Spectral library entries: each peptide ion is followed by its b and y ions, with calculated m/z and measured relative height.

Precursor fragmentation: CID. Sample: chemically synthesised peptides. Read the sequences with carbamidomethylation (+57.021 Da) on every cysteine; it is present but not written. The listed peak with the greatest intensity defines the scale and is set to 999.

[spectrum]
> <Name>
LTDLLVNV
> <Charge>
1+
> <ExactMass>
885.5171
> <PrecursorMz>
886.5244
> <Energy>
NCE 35
Mass I ion
330.166 60 b3
443.250 110 b4
444.282 40 y4
556.334 380 b5
557.366 30 y5
655.403 999 b6
672.393 20 y6
769.445 310 b7

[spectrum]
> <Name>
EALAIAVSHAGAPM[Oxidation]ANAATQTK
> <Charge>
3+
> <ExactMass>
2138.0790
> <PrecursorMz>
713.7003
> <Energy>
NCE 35
Mass I ion
314.171 10 b3
367.196 30 y7²⁺
385.208 20 b4
477.267 40 y4
498.292 30 b5
510.777 40 b11²⁺
524.758 999 y10²⁺
546.296 40 b12²⁺
548.304 40 y5
560.277 90 y11²⁺
569.329 20 b6
588.788 20 y12²⁺
594.822 10 b13²⁺
619.341 20 y6
624.306 50 y13²⁺
668.398 30 b7
692.836 50 y14²⁺
703.858 40 b15²⁺
733.384 40 y7
736.352 90 y15²⁺
755.430 10 b8
785.886 100 y16²⁺
796.398 70 b17²⁺
804.421 30 y8
821.404 320 y17²⁺
831.917 30 b18²⁺
877.946 140 y18²⁺
882.441 20 b19²⁺
892.489 20 b9
913.465 100 y19²⁺
946.470 30 b20²⁺
951.456 10 y9
963.526 20 b10
970.007 40 y20²⁺
996.994 30 b21²⁺
1020.547 50 b11
1048.509 90 y10
1091.584 390 b12

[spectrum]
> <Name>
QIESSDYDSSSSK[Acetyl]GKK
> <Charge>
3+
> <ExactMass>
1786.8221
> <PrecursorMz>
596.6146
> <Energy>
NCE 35
Mass I ion
242.150 20 b2
275.208 10 y2
332.229 20 y3
338.703 20 y6²⁺
371.193 20 b3
382.219 20 y7²⁺
425.735 160 y8²⁺
483.249 80 y9²⁺
502.335 10 y4
545.257 20 b5
564.780 340 y10²⁺
589.367 40 y5
622.294 150 y11²⁺
660.284 10 b6
665.810 460 y12²⁺
676.399 30 y6
709.326 999 y13²⁺
728.807 60 b13²⁺
757.318 10 b14²⁺
763.431 30 y7
773.847 669 y14²⁺
821.366 50 b15²⁺
830.389 30 y15²⁺
850.463 30 y8

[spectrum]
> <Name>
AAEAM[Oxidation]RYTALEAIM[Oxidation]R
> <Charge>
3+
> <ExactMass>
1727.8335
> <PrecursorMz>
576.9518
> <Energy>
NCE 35
Mass I ion
175.119 30 y1
218.123 10 y3²⁺
253.641 20 y4²⁺
272.124 40 b3
318.163 40 y5²⁺
322.154 160 y2
323.652 30 b6²⁺
343.161 30 b4
374.705 220 y6²⁺
405.184 50 b7²⁺
410.223 60 y7²⁺
435.238 539 y3
455.708 390 b8²⁺
460.747 40 y8²⁺
490.197 40 b5
491.227 360 b9²⁺
506.276 769 y4
542.279 20 y9²⁺
547.769 609 b10²⁺
612.290 809 b11²⁺
620.329 50 y10²⁺
635.318 999 y5
646.298 20 b6
647.808 759 b12²⁺
693.847 160 y11²⁺
704.350 180 b13²⁺
729.366 320 y12²⁺
748.402 430 y6
777.868 200 b14²⁺
793.887 559 y13²⁺
809.361 50 b7
819.439 280 y7
829.405 20 y14²⁺
910.409 100 b8
920.487 80 y8
981.446 260 b9
1094.530 50 b10

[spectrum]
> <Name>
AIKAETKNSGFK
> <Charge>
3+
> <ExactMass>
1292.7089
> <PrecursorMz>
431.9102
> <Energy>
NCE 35
Mass I ion
147.113 97 y1
157.115 146 b3²⁺
185.128 73 b2
276.642 24 y5²⁺
294.181 73 y2
313.223 24 b3
340.690 73 y6²⁺
351.203 73 y3
384.261 49 b4
391.214 829 y7²⁺
438.235 49 y4
455.735 24 y8²⁺
472.264 49 b9²⁺
491.254 366 y9²⁺
500.775 122 b10²⁺
513.303 292 b5
552.278 292 y5
555.301 999 y10²⁺
574.309 292 b11²⁺
611.843 122 y11²⁺
614.351 24 b6

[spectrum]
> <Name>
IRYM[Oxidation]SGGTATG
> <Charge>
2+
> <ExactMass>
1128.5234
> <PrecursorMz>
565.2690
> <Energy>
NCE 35
Mass I ion
177.087 110 y2
248.124 30 y3
270.192 40 b2
406.193 10 y5
433.256 30 b3
441.711 80 b8²⁺
463.215 70 y6
477.229 280 b9²⁺
508.727 669 y10²⁺
527.753 999 b10²⁺
550.247 120 y7
580.291 100 b4
667.323 50 b5
724.345 30 b6
781.366 50 b7
860.345 100 y9
882.414 140 b8
953.451 519 b9
1016.447 10 y10

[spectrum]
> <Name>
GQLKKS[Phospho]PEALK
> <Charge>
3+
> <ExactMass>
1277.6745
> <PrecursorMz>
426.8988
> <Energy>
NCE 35
Mass I ion
147.113 90 y1
186.087 280 b2
260.197 30 y2
278.184 50 b5²⁺
279.168 729 y5²⁺
299.171 120 b3
331.234 160 y3
361.683 240 b6²⁺
362.667 70 y6²⁺
410.210 20 b7²⁺
460.277 80 y4
474.731 60 b8²⁺
490.762 250 y8²⁺
510.250 60 b9²⁺
547.305 999 y9²⁺
555.361 270 b5
557.329 549 y5
566.792 280 b10²⁺
611.334 30 y10²⁺
722.360 30 b6
724.328 30 y6
852.423 40 y7
948.455 10 b8